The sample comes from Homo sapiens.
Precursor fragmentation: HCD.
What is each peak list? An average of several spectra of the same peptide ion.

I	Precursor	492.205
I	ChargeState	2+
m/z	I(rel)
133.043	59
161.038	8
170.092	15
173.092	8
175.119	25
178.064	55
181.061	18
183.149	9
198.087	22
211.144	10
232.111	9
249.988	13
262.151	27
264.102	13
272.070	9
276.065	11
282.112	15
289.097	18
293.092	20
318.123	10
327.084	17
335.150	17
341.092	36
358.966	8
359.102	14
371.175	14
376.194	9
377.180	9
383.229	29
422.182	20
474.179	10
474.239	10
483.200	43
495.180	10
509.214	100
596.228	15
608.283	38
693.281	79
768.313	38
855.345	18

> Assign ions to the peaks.
133.043 (imm(C(cam))), 175.119 (y1+), 198.087 (b2-H2O+), 318.123 (y2-NH3+), 335.150 (y2+), 359.102 (b3-NH3+), 422.182 (y3+), 483.200 (parent-H2O++), 509.214 (y4+), 608.283 (y5+), 768.313 (y6+), 855.345 (y7+)

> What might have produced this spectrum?
QSC(+57.02)VSSC(+57.02)R 0.99